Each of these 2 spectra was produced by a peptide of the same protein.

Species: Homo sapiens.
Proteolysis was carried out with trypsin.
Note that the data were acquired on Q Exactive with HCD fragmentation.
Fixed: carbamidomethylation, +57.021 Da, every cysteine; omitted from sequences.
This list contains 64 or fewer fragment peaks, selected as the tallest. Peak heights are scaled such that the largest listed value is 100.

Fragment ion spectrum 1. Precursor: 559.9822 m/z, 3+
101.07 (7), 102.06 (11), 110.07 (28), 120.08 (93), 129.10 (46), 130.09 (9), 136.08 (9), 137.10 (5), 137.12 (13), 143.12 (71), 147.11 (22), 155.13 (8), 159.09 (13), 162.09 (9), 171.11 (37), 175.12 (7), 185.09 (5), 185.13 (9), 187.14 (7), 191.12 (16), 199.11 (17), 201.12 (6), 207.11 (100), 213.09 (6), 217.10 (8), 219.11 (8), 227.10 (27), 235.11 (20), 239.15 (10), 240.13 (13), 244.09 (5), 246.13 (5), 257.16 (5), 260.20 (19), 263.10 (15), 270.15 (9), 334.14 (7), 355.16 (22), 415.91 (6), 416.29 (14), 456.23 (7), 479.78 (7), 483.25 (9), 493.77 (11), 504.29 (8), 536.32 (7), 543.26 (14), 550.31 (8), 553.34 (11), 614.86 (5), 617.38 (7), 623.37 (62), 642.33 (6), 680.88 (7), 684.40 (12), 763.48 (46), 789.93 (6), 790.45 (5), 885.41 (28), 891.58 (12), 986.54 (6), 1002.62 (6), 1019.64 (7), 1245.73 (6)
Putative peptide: VAFDPEQKPLHGVLK
Confidence in the match: 99%
Explained peaks:
101.07: imm. Q
102.06: imm. E
110.07: imm. H
120.08: imm. F
129.10: y1-H2O
130.09: y1-NH3
143.12: a2
147.11: y1
171.11: b2
185.09: internal DP-CO
191.12: internal AF-CO
199.11: internal PE-CO
213.09: internal DP
219.11: internal AF
227.10: internal PE
235.11: internal FD-CO
257.16: internal QK
260.20: y2
263.10: internal FD
334.14: internal AFD
355.16: internal PEQ
416.29: y4
483.25: internal PEQK
504.29: internal PLHGV
536.32: y5-NH3
553.34: y5
614.86: y11-NH3++
623.37: y11++
680.88: y12++
763.48: y7
789.93: y14++
891.58: y8
1002.62: y9-NH3
1019.64: y9
1245.73: y11

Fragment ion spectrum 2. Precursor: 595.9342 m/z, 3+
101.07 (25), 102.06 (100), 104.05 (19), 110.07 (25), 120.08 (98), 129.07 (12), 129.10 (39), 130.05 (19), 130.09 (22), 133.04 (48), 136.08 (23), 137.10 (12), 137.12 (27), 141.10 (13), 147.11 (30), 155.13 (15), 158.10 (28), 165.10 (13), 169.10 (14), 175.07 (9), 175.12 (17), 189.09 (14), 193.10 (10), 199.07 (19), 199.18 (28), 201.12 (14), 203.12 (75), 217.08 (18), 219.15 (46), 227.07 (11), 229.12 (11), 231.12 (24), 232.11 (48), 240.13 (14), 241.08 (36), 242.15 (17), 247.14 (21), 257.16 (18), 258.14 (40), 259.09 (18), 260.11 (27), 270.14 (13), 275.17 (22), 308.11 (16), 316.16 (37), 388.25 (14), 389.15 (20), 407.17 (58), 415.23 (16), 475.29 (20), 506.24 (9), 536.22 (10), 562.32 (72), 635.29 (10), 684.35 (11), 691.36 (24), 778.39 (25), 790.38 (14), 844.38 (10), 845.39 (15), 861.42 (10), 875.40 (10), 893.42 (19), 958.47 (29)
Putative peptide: VFCVEEEDSESSLQK
Confidence in the match: 99%
Explained peaks:
101.07: imm. Q
102.06: imm. E
120.08: imm. F
129.10: y1-H2O
130.09: y1-NH3
133.04: imm. C(cam)
147.11: y1
219.15: a2
247.14: b2
257.16: y2-H2O
258.14: y2-NH3
275.17: y2
388.25: y3
389.15: internal CVE
407.17: b3
475.29: y4
506.24: b4
536.22: internal FCVE
562.32: y5
635.29: b5
691.36: y6
778.39: y7
893.42: y8

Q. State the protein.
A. Ribosomal RNA processing protein 1 homolog B (RRP1B, Q14684).

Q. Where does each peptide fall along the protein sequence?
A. VFCVEEEDSESSLQK (384-398), VAFDPEQKPLHGVLK (713-727).

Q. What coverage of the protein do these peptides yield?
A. 4% of the sequence (30 out of 758 residues).